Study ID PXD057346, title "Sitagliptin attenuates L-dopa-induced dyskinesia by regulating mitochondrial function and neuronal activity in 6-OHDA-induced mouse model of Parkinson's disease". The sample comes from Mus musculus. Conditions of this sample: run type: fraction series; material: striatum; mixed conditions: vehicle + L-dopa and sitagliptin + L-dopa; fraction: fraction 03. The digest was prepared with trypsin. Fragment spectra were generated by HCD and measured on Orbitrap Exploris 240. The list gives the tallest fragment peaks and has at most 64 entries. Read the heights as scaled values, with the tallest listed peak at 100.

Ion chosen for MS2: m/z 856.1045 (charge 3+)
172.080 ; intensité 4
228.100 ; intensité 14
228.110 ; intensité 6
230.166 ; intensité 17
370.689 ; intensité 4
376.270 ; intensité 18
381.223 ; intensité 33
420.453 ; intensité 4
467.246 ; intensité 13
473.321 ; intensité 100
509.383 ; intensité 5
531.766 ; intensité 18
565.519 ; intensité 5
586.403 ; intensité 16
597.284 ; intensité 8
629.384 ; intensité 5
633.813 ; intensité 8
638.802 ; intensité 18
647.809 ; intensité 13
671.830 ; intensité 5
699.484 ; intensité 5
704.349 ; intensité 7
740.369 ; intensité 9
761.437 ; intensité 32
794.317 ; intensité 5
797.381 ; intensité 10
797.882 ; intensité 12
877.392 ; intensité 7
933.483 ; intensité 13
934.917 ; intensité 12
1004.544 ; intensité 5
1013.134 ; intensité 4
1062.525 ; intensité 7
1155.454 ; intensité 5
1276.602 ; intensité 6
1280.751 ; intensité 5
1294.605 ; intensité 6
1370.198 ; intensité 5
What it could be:
* [TMT6plex]-RFLDGDEMTLADC[Carbamidomethyl]NLLPK[TMT6plex] (0.99)
Modifications: a TMT 6/10/11-plex tag on the N-terminus, carbamidomethylation on C13 and a TMT 6/10/11-plex tag on K18
Precursor error: -16.4 ppm
From protein: Chloride intracellular channel protein 4 (Clic4, Q9QYB1)
Position in protein: 177-194
Taxon: Mus musculus
Measured neutral mass: 2565.292 Da
Labelled peaks:
172.080 ; intensité 4 ?
228.100 ; intensité 14 ?
228.110 ; intensité 6 ?
230.166 ; intensité 17 tag ion
370.689 ; intensité 4 ?
376.270 ; intensité 18 y1
381.223 ; intensité 33 b4++
420.453 ; intensité 4 ?
467.246 ; intensité 13 b6++
473.321 ; intensité 100 y2
509.383 ; intensité 5 ?
531.766 ; intensité 18 b7++
565.519 ; intensité 5 ?
586.403 ; intensité 16 y3
597.284 ; intensité 8 b8++
629.384 ; intensité 5 b3-NH3
633.813 ; intensité 8 ?
638.802 ; intensité 18 b9-H2O++
647.809 ; intensité 13 b9++
671.830 ; intensité 5 ?
699.484 ; intensité 5 y4
704.349 ; intensité 7 b10++
740.369 ; intensité 9 ?
761.437 ; intensité 32 b4
794.317 ; intensité 5 ?
797.381 ; intensité 10 b12++
797.882 ; intensité 12 b12++ M+1
877.392 ; intensité 7 b13++
933.483 ; intensité 13 b6
934.917 ; intensité 12 ?
1004.544 ; intensité 5 ?
1013.134 ; intensité 4 ?
1062.525 ; intensité 7 b7
1155.454 ; intensité 5 ?
1276.602 ; intensité 6 b9-H2O
1280.751 ; intensité 5 ?
1294.605 ; intensité 6 b9
1370.198 ; intensité 5 ?